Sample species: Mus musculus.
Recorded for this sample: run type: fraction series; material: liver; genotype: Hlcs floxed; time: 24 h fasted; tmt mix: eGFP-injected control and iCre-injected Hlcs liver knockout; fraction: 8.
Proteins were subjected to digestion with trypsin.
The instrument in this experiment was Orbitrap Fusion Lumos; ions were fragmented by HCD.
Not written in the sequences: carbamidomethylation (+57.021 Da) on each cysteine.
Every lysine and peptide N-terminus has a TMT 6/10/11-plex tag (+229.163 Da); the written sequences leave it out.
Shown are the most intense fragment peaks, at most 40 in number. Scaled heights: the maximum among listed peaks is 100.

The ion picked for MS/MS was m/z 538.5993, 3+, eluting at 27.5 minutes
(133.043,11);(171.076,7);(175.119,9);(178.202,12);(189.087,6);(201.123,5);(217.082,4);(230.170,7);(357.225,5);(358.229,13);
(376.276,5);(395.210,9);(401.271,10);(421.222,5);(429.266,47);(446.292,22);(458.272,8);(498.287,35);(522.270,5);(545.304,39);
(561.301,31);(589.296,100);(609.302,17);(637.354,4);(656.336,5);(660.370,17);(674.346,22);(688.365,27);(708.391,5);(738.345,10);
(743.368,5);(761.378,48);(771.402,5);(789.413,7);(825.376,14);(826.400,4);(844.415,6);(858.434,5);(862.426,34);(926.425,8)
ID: AGACVTSESTVM(+15.99)R
Match confidence: high
Chemical formula: C61[13C]4H113N18[15N]O24S2
Theoretical neutral mass: 1612.7752 Da
Error: +0.5 ppm
Cleavages seen: 10 of 12
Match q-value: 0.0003
From protein: Protein adenylyltransferase SelO, mitochondrial (Selenoo, Q9DBC0)
Observed mass: 1612.776 Da
Residues whose order the peaks leave open: A1-G2, V11-M12
Peak identities:
133.04 immonium C(cam)
171.08 internal TS-H2O
175.12 y1
189.09 internal TS
201.12 internal VT
217.08 internal SE
230.17 cleaved tag
357.23 y3-CH4SO
358.23 b2
401.27 a3
421.22 y3
429.27 b3
458.27 y4-CH4SO
522.27 y4
545.30 y5-CH4SO
561.30 a4
589.30 b4
609.30 y5
660.37 a5
674.35 y6-CH4SO
688.37 b5
738.35 y6
761.38 y7-CH4SO
771.40 b6-H2O
789.41 b6
825.38 y7
858.43 b7-H2O
862.43 y8-CH4SO
926.43 y8